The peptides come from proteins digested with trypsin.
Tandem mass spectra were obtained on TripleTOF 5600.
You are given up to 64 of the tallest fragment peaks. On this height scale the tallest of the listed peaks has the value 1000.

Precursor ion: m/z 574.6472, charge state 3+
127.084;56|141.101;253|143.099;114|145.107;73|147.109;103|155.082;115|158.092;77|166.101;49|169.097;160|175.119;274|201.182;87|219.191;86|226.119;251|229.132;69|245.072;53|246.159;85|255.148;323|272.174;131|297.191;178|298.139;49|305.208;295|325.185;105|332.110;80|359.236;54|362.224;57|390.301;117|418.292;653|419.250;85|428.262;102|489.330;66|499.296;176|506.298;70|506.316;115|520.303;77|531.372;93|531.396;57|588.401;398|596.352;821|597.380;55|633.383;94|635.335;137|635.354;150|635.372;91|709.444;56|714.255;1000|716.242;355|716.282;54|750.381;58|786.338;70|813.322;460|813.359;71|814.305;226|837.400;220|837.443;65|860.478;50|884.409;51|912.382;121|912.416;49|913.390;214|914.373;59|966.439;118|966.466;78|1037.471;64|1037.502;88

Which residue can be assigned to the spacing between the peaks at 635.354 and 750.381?
It works out to 115.027, which fits aspartate (D) (residue mass 115.027).

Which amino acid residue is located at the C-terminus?
The residue is arginine (R).

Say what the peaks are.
{"y1 +R": 175.119, "y2 +A": 246.159, "y3 +L": 359.236, "y4 +F": 506.316, "y5 +E": 635.354, "y6 +D": 750.381, "y7 +S": 837.400, "y8 +E": 966.466, "y9 +A": 1037.502, "b1 +(itraq8)-I": 418.292, "b2 +L": 531.372, "b3 +G": 588.401, "y1-NH3": 158.092, "y2-NH3": 229.132, "a1": 390.301, "int. GPA": 226.119, "int. PAE": 298.139, "int. ESD": 332.110}

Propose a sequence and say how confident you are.
1) (itraq8)-ILGPAESDEFLAR, probability 99%

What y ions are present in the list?
y1, y2, y3, y4, y5, y6, y7, y8 and y9.

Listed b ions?
b1, b2 and b3.

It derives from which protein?
UBR-type domain-containing protein (UBR4, A0ABI7ZK53), residues 1436 to 1448.